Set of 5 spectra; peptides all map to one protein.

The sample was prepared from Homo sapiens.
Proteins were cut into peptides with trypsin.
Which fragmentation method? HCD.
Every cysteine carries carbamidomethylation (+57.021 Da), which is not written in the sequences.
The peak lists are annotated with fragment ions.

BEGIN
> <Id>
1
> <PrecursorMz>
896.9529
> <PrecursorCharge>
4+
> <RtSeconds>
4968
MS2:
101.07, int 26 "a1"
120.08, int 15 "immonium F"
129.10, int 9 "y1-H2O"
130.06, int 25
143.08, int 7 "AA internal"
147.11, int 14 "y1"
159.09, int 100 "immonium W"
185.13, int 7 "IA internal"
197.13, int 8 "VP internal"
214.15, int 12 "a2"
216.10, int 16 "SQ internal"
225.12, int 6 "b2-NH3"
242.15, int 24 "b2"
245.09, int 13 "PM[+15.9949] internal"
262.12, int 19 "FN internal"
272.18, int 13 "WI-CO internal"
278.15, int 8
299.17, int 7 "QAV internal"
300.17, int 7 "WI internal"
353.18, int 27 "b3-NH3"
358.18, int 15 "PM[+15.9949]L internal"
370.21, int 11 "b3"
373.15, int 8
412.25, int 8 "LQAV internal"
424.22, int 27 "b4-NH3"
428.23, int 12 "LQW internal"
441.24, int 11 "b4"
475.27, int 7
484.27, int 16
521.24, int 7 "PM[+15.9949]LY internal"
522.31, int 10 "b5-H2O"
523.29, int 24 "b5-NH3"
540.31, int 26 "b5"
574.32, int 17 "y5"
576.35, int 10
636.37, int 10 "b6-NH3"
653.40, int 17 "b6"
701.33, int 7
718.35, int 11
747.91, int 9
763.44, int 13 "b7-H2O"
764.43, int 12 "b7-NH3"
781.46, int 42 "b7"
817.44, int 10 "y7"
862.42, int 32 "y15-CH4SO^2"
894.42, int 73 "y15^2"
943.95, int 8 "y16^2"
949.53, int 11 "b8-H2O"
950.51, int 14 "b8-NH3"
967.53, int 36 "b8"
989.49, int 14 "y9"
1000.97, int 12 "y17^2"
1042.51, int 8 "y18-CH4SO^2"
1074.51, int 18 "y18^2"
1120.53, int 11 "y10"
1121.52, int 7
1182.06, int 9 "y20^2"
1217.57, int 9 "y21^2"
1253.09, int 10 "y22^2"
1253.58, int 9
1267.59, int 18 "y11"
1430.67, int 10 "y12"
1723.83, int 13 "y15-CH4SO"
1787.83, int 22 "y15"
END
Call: QLQAVLQWIAASQFNVPM[+15.9949]LYFMGDKDGQLEK
Estimated confidence: near certain

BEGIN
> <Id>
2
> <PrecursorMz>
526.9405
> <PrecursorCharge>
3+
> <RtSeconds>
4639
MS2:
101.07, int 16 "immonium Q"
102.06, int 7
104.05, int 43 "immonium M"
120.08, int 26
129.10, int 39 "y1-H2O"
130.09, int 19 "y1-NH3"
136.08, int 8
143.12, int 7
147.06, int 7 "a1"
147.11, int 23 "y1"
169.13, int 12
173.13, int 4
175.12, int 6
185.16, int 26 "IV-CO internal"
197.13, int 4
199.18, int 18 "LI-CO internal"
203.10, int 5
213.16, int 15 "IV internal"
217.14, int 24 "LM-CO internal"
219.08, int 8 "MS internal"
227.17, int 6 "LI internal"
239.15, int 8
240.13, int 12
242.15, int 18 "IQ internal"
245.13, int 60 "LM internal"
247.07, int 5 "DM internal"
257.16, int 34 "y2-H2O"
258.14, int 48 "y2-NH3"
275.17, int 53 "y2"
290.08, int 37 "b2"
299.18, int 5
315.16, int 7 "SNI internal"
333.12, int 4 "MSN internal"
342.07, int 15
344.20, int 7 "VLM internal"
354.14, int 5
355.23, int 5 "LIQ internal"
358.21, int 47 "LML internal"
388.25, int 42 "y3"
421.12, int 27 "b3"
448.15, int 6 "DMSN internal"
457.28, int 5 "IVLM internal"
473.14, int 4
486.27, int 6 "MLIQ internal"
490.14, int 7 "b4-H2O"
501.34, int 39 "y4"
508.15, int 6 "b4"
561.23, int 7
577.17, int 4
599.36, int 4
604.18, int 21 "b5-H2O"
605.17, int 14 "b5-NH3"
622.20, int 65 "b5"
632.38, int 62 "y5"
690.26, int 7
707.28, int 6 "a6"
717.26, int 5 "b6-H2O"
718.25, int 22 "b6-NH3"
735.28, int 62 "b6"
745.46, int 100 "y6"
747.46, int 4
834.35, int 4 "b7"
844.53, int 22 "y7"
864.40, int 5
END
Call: [+43.0058]-MDMSNIVLMLIQK
Estimated confidence: near certain

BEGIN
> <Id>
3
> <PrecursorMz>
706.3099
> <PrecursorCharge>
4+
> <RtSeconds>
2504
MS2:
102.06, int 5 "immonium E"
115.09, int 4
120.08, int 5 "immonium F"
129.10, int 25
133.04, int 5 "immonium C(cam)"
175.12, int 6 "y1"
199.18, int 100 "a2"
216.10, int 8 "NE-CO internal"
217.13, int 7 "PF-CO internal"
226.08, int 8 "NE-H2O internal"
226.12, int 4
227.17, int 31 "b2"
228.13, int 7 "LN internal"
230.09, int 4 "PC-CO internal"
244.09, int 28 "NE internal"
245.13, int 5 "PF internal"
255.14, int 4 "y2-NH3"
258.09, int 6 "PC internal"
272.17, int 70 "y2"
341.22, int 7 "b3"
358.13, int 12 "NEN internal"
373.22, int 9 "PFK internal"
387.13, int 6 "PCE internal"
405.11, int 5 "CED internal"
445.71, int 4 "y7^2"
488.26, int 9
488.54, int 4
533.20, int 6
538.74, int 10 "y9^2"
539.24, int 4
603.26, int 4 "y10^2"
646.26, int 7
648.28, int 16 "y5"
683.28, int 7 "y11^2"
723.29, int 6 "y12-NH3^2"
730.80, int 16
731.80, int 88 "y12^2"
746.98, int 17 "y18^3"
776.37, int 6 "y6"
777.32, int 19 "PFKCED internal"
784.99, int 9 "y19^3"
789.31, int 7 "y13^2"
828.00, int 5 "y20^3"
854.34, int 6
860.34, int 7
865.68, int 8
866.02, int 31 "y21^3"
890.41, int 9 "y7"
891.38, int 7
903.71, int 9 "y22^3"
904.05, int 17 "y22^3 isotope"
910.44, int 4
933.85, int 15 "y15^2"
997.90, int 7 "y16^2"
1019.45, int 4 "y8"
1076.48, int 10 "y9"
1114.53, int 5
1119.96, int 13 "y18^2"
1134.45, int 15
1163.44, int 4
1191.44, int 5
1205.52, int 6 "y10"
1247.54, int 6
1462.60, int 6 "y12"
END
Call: LLNENPFKCEDPCEGENKCSEPR
Estimated confidence: near certain

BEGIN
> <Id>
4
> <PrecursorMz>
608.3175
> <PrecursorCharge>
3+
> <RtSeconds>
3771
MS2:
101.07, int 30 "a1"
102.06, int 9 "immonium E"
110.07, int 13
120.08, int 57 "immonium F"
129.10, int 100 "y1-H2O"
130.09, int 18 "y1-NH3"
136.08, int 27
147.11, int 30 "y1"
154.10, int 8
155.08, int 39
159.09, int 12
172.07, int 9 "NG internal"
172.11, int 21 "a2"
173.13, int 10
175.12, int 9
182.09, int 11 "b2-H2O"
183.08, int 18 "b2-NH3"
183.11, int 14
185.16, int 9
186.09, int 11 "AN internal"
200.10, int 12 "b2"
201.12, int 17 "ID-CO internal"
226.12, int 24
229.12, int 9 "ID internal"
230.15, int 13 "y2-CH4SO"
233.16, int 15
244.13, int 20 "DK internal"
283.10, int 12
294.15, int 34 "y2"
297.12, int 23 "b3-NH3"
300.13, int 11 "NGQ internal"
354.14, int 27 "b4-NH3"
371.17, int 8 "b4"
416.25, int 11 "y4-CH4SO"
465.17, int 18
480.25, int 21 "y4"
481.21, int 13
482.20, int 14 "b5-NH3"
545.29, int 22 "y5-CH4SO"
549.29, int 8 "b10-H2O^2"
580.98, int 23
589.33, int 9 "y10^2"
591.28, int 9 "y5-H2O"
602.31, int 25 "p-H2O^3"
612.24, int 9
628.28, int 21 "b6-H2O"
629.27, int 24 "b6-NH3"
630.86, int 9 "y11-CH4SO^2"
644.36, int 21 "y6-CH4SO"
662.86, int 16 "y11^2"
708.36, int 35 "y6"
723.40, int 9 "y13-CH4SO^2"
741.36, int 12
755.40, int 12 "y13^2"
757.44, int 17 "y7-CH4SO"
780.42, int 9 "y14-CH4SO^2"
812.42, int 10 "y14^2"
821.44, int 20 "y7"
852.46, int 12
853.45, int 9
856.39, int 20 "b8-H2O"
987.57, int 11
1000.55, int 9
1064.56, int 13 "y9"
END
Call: QANGQFIDKLVESVM[+15.9949]K
Estimated confidence: near certain

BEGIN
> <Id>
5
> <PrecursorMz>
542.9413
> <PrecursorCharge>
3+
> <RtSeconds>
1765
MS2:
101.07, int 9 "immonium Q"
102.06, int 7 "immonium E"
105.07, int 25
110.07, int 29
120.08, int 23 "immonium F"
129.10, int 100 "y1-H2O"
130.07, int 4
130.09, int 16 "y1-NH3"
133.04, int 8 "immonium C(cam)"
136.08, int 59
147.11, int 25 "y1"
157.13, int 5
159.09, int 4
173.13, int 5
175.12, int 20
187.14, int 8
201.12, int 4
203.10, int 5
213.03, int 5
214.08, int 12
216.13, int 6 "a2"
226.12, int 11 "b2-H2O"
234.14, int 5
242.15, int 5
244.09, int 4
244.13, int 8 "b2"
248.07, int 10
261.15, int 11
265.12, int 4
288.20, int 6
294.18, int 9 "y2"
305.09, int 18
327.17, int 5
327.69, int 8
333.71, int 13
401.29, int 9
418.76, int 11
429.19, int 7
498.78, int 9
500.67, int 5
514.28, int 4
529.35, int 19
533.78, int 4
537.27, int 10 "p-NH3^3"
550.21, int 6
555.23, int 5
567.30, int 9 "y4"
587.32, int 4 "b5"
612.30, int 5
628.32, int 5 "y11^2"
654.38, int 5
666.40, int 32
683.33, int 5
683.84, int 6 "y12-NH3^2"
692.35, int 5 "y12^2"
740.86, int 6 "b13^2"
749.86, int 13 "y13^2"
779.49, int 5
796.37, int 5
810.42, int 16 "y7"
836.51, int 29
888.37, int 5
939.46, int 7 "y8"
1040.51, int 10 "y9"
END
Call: KDQSKTEGSVCLFK
Estimated confidence: near certain

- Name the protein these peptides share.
  A-kinase anchor protein 4 (AKAP4, Q5JQC9).

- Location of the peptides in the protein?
  KDQSKTEGSVCLFK (88-101), MDMSNIVLMLIQK (624-636), LLNENPFKCEDPCEGENKCSEPR (637-659), QANGQFIDKLVESVMK (691-706), QLQAVLQWIAASQFNVPMLYFMGDKDGQLEK (773-803).

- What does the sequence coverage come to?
  A total of 97 of 854 residues (11%).